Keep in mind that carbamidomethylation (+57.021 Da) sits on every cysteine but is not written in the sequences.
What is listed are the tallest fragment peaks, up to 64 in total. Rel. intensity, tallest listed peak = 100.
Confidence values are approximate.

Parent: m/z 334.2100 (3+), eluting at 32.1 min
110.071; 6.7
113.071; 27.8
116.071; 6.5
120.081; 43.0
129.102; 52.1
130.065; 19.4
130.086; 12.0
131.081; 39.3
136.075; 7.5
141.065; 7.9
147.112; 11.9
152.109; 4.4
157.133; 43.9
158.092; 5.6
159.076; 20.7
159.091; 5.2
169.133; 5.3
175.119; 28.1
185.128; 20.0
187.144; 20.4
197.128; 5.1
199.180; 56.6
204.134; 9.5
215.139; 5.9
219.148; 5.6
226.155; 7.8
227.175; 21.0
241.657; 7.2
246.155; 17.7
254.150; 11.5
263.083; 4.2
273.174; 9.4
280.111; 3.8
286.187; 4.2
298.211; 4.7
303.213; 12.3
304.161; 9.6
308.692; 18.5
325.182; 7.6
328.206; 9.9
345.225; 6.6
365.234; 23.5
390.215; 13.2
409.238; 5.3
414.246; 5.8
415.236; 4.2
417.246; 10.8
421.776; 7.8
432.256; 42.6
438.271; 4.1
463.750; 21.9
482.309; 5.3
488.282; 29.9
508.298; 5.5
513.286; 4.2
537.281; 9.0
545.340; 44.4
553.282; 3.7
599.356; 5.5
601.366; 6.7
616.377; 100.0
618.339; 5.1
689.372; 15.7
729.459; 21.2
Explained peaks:
m/z 129.102: y1-H2O
m/z 130.086: y1-NH3
m/z 131.081: a2
m/z 141.065: b2-H2O
m/z 147.112: y1
m/z 152.109: y2^2+
m/z 157.133: internal LA-CO
m/z 159.076: b2
m/z 185.128: internal LA
m/z 187.144: internal TL-CO
m/z 197.128: internal TL-H2O
m/z 199.180: internal LL-CO
m/z 215.139: internal TL
m/z 227.175: internal LL
m/z 254.150: b3-H2O
m/z 273.174: y4^2+
m/z 286.187: y2-NH3
m/z 298.211: internal LLA
m/z 303.213: y2
m/z 308.692: y5^2+
m/z 328.206: precursor-H2O^3+
m/z 365.234: y6^2+
m/z 414.246: y3-H2O
m/z 421.776: y7^2+
m/z 432.256: y3
m/z 438.271: b5-H2O
m/z 545.340: y4
m/z 599.356: y5-NH3
m/z 616.377: y5
m/z 729.459: y6
Best candidate: GTLLALERK, 99%
PTMs: none
Calculated mass: 999.6077 Da
Protein's organism: Homo sapiens
Order taken from the database: G1-T2

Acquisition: Sample origin: Homo sapiens. Recorded for this sample: strain: LN308 glioblastoma cell line; material: conditioned medium (secretome); medium: serum-free DMEM; extract: ethanol-precipitated proteins, tryptic digest. The peptides come from proteins digested with trypsin. Acquisition details: instrument Q Exactive, fragmentation HCD.